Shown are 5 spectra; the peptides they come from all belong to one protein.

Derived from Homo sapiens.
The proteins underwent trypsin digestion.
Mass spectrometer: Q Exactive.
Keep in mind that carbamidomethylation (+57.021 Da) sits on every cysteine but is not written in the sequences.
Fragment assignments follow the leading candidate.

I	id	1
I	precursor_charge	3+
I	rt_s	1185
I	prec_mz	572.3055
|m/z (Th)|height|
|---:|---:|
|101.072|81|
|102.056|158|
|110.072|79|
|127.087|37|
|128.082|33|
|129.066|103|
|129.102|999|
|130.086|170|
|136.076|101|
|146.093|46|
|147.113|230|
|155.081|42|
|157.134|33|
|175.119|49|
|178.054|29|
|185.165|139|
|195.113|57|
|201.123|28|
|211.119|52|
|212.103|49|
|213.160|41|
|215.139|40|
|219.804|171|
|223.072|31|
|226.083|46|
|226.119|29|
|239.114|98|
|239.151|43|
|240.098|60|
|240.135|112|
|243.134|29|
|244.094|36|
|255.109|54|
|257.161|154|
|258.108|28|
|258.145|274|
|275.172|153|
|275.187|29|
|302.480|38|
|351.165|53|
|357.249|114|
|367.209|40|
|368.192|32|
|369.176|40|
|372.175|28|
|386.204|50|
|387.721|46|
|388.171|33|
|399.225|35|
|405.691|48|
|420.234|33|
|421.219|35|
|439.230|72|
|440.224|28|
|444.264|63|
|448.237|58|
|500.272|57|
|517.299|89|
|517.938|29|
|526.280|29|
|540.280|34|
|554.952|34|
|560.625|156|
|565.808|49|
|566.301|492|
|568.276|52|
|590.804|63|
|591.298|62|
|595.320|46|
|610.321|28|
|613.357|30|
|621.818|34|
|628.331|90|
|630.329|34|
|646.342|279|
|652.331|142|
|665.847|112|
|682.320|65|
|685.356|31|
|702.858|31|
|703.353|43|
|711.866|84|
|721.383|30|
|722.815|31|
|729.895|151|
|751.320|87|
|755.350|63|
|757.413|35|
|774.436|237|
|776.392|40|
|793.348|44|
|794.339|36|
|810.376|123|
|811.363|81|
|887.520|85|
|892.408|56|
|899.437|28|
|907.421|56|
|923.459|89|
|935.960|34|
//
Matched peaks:
147.11 y(1) +K
275.17 y(2) +Q
517.30 y(4) +LE
646.34 y(5) +E
774.44 y(6) +K
387.72 y(6)(2+)
887.52 y(7) +L
444.26 y(7)(2+)
565.81 y(9)(2+) +NE
630.33 y(10)(2+) +E
665.85 y(11)(2+) +A
729.90 y(12)(2+) +K
129.10 y(1)-H2O
130.09 y(1)-NH3
257.16 y(2)-H2O
258.15 y(2)-NH3
386.20 y(3)-H2O
500.27 y(4)-NH3
628.33 y(5)-H2O
757.41 y(6)-NH3
621.82 y(10)-NH3(2+)
721.38 y(12)-NH3(2+)
239.11 b(2)-H2O
240.10 b(2)-NH3
367.21 b(3)-H2O
368.19 b(3)-NH3
439.23 b(4)-NH3
568.28 b(5)-NH3
682.32 b(6)-NH3
810.38 b(7)-H2O
811.36 b(7)-NH3
405.69 b(7)-H2O(2+)
923.46 b(8)-H2O
526.28 b(9)-H2O(2+)
590.80 b(10)-H2O(2+)
591.30 b(10)-NH3(2+)
711.87 b(12)-H2O(2+)
776.39 b(13)-NH3(2+)
101.07 a(1)
566.30 parent-H2O(3+)
215.14 EL-CO internal
226.08 EN-H2O internal
243.13 EL internal
244.09 EN internal
258.11 EQ internal
372.18 ELE internal
102.06 Imm-E
Possible sequences:
1. QQKAENELKELEQK (confidence 0.99)

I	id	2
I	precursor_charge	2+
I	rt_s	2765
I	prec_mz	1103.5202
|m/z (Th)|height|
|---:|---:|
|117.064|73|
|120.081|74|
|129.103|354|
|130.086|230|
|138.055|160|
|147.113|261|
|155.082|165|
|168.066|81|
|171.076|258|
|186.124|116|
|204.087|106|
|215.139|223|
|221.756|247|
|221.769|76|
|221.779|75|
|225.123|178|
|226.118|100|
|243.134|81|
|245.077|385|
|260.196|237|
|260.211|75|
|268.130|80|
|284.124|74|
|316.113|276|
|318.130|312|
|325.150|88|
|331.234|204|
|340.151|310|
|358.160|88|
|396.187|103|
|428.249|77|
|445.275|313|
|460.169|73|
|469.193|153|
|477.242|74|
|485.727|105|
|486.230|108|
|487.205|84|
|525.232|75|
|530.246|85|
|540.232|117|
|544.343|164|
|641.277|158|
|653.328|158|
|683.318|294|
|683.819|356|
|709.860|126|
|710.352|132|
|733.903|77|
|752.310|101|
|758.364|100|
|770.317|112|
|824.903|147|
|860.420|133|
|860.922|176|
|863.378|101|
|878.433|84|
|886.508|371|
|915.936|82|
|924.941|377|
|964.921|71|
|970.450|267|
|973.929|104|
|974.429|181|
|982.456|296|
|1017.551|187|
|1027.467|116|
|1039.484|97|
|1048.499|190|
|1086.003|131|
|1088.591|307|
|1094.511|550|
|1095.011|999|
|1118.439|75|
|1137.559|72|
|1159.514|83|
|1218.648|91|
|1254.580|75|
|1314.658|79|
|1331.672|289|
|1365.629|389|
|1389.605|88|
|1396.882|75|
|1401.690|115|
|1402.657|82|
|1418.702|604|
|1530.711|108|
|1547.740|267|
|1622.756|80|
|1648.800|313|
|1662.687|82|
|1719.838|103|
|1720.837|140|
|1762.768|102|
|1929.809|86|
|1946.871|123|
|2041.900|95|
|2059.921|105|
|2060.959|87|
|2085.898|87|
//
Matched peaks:
147.11 y(1) +K
260.20 y(2) +L
331.23 y(3) +A
445.28 y(4) +N
544.34 y(5) +V
886.51 y(8) +GRE
1017.55 y(9) +M
1088.59 y(10) +A
1331.67 y(12) +NE
1418.70 y(13) +S
709.86 y(13)(2+)
1547.74 y(14) +E
1648.80 y(15) +T
824.90 y(15)(2+)
1719.84 y(16) +A
860.42 y(16)(2+)
924.94 y(17)(2+) +E
982.46 y(18)(2+) +D
243.13 b(2) +EL
358.16 b(3) +D
487.21 b(4) +E
1118.44 b(10)
1662.69 b(15)
973.93 b(18)(2+) +VNA
2059.92 b(19) +L
129.10 y(1)-H2O
130.09 y(1)-NH3
428.25 y(4)-NH3
1314.66 y(12)-NH3
1401.69 y(13)-NH3
1530.71 y(14)-NH3
915.94 y(17)-H2O(2+)
225.12 b(2)-H2O
340.15 b(3)-H2O
469.19 b(4)-H2O
540.23 b(5)-H2O
641.28 b(6)-H2O
770.32 b(7)-H2O
1929.81 b(18)-NH3
964.92 b(18)-H2O(2+)
2041.90 b(19)-H2O
215.14 a(2)
1094.51 parent-H2O(2+)
1095.01 parent-NH3(2+)
245.08 DE internal
316.11 DEA internal
318.13 TES internal
460.17 ESNE internal
860.92 y(16)(2+) iso1
974.43 b(18)(2+) iso1
1720.84 y(16) iso1
Possible sequences:
1. ELDEATESNEAMGREVNALK (confidence 0.99)

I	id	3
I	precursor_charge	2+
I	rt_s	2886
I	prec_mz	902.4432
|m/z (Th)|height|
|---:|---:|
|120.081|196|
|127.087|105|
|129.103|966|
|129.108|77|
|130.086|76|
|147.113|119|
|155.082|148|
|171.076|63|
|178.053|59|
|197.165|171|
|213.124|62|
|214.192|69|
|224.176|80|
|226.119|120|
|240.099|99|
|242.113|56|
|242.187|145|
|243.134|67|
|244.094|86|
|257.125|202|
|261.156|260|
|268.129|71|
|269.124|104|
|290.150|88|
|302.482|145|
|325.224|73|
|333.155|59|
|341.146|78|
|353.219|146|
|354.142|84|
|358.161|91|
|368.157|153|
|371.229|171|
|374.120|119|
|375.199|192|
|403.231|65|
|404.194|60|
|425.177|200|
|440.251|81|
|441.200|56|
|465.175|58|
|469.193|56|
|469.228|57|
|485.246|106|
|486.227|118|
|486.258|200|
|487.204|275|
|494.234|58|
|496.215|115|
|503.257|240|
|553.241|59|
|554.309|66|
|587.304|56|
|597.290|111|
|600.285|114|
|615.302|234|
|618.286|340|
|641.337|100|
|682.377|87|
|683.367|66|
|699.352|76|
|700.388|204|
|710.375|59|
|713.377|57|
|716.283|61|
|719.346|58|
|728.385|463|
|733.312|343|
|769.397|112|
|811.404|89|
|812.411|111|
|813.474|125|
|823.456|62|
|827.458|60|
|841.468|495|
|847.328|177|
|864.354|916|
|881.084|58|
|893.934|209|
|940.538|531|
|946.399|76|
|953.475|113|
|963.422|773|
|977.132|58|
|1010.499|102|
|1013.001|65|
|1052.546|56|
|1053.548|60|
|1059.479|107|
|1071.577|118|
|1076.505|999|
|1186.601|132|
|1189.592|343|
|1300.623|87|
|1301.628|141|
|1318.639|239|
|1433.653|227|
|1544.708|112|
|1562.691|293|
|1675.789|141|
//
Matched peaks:
147.11 y(1) +K
261.16 y(2) +N
375.20 y(3) +N
503.26 y(4) +Q
618.29 y(5) +D
733.31 y(6) +D
864.35 y(7) +M
963.42 y(8) +V
1076.51 y(9) +L
1189.59 y(10) +I
1318.64 y(11) +E
1433.65 y(12) +D
1562.69 y(13) +E
1675.79 y(14) +L
242.19 b(2) +KL
371.23 b(3) +E
486.26 b(4) +D
615.30 b(5) +E
728.39 b(6) +I
841.47 b(7) +L
940.54 b(8) +V
1071.58 b(9) +M
1186.60 b(10) +D
1301.63 b(11) +D
129.10 y(1)-H2O
130.09 y(1)-NH3
485.25 y(4)-H2O
486.23 y(4)-NH3
716.28 y(6)-NH3
847.33 y(7)-NH3
946.40 y(8)-NH3
1059.48 y(9)-NH3
1300.62 y(11)-H2O
224.18 b(2)-H2O
353.22 b(3)-H2O
469.23 b(4)-NH3
597.29 b(5)-H2O
710.38 b(6)-H2O
823.46 b(7)-H2O
214.19 a(2)
587.30 a(5)
700.39 a(6)
813.47 a(7)
893.93 parent-NH3(2+)
243.13 LE internal
244.09 DQ internal
358.16 LED internal
374.12 EDE internal
487.20 LEDE internal
Possible sequences:
1. KLEDEILVMDDQNNK (confidence 0.99)

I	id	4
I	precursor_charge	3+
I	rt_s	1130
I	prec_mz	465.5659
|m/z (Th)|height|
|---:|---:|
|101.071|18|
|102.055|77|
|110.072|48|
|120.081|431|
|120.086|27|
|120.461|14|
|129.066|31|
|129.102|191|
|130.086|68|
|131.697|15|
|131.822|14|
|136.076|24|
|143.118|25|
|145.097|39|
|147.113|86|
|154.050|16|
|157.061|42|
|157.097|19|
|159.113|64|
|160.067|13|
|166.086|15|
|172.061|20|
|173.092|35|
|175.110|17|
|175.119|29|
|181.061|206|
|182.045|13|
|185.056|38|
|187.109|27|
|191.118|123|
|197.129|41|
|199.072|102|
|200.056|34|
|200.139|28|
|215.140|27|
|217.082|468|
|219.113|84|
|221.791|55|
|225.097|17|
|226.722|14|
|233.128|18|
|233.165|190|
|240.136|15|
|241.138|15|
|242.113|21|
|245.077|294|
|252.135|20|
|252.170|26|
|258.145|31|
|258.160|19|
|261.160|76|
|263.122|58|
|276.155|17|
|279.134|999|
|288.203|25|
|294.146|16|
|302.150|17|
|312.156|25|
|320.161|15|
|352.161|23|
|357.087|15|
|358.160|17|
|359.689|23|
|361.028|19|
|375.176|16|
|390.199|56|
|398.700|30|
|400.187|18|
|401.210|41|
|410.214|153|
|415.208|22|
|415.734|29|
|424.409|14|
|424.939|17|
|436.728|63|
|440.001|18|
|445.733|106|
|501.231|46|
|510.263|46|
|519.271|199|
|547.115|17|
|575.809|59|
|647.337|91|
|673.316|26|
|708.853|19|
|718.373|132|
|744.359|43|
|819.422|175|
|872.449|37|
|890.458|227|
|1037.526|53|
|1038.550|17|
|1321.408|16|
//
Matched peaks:
147.11 y(1) +K
276.16 y(2) +E
390.20 y(3) +N
647.34 y(5) +KE
718.37 y(6) +A
359.69 y(6)(2+)
819.42 y(7) +T
410.21 y(7)(2+)
890.46 y(8) +A
445.73 y(8)(2+)
1037.53 y(9) +F
519.27 y(9)(2+)
575.81 y(10)(2+) +I
245.08 b(2) +DE
358.16 b(3) +I
129.10 y(1)-H2O
130.09 y(1)-NH3
258.15 y(2)-H2O
501.23 y(4)-H2O
401.21 y(7)-H2O(2+)
872.45 y(8)-H2O
436.73 y(8)-H2O(2+)
510.26 y(9)-H2O(2+)
217.08 a(2)
145.10 AT-CO internal
173.09 AT internal
191.12 FA-CO internal
200.14 AK internal
219.11 FA internal
233.17 IF-CO internal
261.16 IF internal
302.15 FAT-H2O internal
320.16 FAT internal
102.06 Imm-E
120.08 Imm-F
Possible sequences:
1. DEIFATAKENEK (confidence 0.99)

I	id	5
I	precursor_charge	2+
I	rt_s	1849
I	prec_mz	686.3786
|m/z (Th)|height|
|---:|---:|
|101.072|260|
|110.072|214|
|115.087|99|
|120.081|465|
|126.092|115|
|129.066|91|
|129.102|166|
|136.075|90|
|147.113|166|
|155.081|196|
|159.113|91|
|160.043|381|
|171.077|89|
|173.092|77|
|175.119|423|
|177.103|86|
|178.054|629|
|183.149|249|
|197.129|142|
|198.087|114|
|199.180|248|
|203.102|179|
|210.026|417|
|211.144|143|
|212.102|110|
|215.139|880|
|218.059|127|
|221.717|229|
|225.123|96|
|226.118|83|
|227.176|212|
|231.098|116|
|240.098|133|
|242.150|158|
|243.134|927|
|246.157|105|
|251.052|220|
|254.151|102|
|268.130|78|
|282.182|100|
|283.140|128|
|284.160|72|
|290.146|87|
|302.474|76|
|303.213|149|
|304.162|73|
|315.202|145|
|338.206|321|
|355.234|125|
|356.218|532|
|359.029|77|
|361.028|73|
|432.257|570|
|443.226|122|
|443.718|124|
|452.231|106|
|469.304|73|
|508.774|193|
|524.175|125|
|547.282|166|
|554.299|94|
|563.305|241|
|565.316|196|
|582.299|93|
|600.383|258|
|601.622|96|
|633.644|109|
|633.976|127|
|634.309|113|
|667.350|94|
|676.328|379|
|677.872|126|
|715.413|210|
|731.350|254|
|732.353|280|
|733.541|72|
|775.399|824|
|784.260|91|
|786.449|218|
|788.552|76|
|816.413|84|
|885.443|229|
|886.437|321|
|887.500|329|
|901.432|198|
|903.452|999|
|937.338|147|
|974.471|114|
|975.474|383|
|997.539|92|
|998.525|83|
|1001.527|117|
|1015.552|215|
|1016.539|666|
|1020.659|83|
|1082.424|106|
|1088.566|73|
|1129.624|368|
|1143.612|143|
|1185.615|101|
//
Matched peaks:
147.11 y(1) +K
303.21 y(2) +R
432.26 y(3) +E
547.28 y(4) +D
676.33 y(5) +E
775.40 y(6) +V
903.45 y(7) +Q
452.23 y(7)(2+)
1016.54 y(8) +L
508.77 y(8)(2+)
1129.62 y(9) +L
565.32 y(9)(2+)
243.13 b(2) +EI
356.22 b(3) +L
469.30 b(4) +L
129.10 y(1)-H2O
885.44 y(7)-H2O
443.23 y(7)-H2O(2+)
443.72 y(7)-NH3(2+)
998.53 y(8)-H2O
225.12 b(2)-H2O
338.21 b(3)-H2O
215.14 a(2)
677.87 parent-NH3(2+)
199.18 IL-CO internal
227.18 IL internal
242.15 LQ internal
355.23 LLQ internal
101.07 Imm-Q
Possible sequences:
1. EILLQVEDERK (confidence 0.99)
Likely co-fragmented peptide: TEQQTADQLLAR (2+, m/z 687.36): y(1) 175.12, b(2) 231.10, y(2) 246.16, y(5) 600.38, y(6) 715.41, y(7) 786.45, y(8) 887.50, y(9) 1015.55, y(10) 1143.61

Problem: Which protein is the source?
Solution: Myosin-11 (MYH11, P35749).